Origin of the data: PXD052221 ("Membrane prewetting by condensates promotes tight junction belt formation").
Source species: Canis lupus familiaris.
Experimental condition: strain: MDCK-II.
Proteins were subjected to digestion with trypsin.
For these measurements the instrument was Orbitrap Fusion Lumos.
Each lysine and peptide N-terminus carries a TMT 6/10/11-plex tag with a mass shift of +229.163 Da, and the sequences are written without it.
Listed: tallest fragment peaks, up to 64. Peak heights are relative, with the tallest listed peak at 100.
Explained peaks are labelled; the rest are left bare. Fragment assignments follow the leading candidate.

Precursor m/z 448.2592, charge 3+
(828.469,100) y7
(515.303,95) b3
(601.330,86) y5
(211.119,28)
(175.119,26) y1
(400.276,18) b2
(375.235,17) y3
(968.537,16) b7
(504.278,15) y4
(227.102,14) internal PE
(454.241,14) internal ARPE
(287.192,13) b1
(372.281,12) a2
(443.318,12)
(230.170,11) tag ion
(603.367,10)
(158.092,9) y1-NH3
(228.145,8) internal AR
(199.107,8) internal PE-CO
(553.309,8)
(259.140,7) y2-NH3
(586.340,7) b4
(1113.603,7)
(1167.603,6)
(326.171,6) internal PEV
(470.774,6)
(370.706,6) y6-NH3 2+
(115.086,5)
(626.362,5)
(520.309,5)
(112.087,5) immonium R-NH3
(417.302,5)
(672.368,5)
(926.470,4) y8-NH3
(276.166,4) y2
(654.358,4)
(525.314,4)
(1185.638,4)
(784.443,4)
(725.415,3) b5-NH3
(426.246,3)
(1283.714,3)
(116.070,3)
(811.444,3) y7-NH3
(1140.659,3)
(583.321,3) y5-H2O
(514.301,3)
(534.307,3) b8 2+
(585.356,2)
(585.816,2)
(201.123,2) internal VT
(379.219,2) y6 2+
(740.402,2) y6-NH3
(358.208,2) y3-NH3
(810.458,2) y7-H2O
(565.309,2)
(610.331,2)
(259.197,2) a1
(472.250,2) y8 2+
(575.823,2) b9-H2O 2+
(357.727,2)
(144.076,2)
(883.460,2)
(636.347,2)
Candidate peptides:
1) GLDARPEVTR, 99%
Molecular formula: C54[13C]4H100N17[15N]O18
Calculated mass: 1341.7568 Da
Precursor error: -0.7 ppm
Share of listed intensity explained: 78%
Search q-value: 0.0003
Neutral mass: 1341.756 Da